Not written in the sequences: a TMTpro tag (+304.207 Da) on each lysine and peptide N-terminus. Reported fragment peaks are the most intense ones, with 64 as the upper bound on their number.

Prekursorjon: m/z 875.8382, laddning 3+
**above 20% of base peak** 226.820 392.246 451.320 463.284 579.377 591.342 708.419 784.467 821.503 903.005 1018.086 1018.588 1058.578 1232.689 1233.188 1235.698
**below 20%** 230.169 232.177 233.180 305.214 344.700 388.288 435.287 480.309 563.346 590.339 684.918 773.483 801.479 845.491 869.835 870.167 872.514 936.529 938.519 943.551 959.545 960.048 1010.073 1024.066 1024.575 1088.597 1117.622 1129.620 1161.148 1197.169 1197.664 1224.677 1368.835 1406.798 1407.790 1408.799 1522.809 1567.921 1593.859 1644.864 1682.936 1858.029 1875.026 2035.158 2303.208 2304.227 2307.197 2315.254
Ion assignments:
  305.214 cleaved tag
  392.246 b1+
  435.287 a2+
  451.320 y1+
  463.284 b2+
  563.346 a3+
  579.377 y2+
  591.342 b3+
  684.918 y6++
  708.419 y3+
  773.483 a5+
  784.467 y8++
  801.479 b5+
  821.503 y4+
  845.491 b11++
  869.835 prec-H2O+++
  870.167 prec-NH3+++
  872.514 b6+
  903.005 b12++
  936.529 y5+
  943.551 b7+
  959.545 b13++
  960.048 b13++ iso1
  1018.086 y13++
  1018.588 y13++ iso1
  1024.066 b14++
  1024.575 b14++ iso1
  1058.578 b8+
  1129.620 b9+
  1368.835 y6+
  1567.921 y8+
  2035.158 y13+
Candidate peptides:
1) SAQPLAADAQKDIEQK (99%)
Molecular formula: C96[13C]21H196N24[15N]6O36
Theoretical neutral mass: 2624.4955 Da
Precursor mass error: -1.0 ppm
Explained intensity: 60%
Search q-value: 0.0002
From protein: ATP synthase subunit delta (atpH, Q6MGM4)
Precursor neutral mass: 2624.493 Da

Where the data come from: In terms of species, the sample is from Bdellovibrio bacteriovorus HD100. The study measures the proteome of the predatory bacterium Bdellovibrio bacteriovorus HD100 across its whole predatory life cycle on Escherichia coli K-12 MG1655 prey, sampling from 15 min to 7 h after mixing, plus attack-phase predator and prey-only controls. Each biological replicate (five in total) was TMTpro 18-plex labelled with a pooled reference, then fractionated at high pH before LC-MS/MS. Conditions of this sample: strain: HD100 and K-12 MG1655; material: cell pellet; genotype: wild type; medium: Ca/HEPES buffer. Enzyme used for proteolysis: trypsin. Data were collected on Orbitrap Fusion Lumos.